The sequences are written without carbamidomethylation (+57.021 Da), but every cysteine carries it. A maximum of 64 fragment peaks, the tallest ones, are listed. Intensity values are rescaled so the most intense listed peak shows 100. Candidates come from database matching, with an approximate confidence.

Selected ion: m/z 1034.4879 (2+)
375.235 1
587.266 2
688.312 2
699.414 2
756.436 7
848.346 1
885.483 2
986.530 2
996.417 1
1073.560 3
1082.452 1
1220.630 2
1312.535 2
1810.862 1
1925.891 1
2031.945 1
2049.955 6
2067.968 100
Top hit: AADK[hydroxyisobutyryl]DTCFSTEGPNLVTR (85%); alternatively something else (15%)
Theoretical neutral mass: 2066.9579 Da
Precursor mass error: +1.6 ppm
Explained intensity: 93%
Backbone bonds with an ion: 11 of 17
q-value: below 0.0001
Protein's organism: Mus musculus
Neutral mass: 2066.961 Da
Order taken from the database: K4-D5, P13-L15, V16-R18
Labelled peaks: prec = 2067.968, y7 = 756.436, y10 = 1073.560, y8 = 885.483, y6 = 699.414, b11 = 1312.535, y9 = 986.530, b6 = 688.312, y11 = 1220.630, b5 = 587.266, b7 = 848.346, y3 = 375.235, y15 = 1810.862, b9 = 1082.452, y16 = 1925.891

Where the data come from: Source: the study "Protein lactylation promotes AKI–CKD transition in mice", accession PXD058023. The sample under study is from Mus musculus. Sample conditions: material: kidney. Protease: trypsin. What were the spectra measured on? timsTOF Pro. The peak lists were processed by MaxQuant, which moves fragments of known charge to their 1+ m/z.